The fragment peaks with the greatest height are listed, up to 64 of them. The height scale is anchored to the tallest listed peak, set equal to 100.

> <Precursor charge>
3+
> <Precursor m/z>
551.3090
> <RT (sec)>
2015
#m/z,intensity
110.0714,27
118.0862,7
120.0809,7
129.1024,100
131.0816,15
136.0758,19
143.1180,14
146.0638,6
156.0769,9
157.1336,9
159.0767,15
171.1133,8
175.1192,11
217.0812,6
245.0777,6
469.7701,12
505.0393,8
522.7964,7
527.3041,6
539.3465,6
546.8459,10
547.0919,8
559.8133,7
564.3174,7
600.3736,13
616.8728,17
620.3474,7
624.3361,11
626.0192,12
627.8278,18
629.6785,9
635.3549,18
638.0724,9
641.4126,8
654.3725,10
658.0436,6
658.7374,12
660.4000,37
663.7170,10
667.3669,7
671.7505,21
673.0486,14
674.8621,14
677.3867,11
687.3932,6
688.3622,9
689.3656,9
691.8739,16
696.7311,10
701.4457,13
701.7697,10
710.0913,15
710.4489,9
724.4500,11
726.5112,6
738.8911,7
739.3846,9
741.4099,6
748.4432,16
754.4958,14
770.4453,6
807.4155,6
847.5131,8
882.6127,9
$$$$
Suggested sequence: GLVKGSIDEVDKRVH
Estimated confidence: confident
Mods: none
Elemental formula: C71H122N22O23
Calculated monoisotopic mass: 1650.9053 Da
Precursor error: -0.1 ppm
Explained intensity: 15%
Bonds covered: 7 of 14
Precursor neutral mass: 1650.905 Da
Assigned peaks: 110.07: imm. H, 143.12: a2, 156.08: y1, 171.11: b2, 539.35: y4, 627.83: y11^2, 654.37: y5, 691.87: y12^2, 741.41: y13^2, 770.45: b8

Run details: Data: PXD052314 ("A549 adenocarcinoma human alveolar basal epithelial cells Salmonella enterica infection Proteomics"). Species in the dataset: Escherichia coli and Homo sapiens. Sample details: strain: A549; material: cells. No protease digestion was performed before the peptides were measured. Instrument: Orbitrap Exploris 480 (fragmentation by HCD).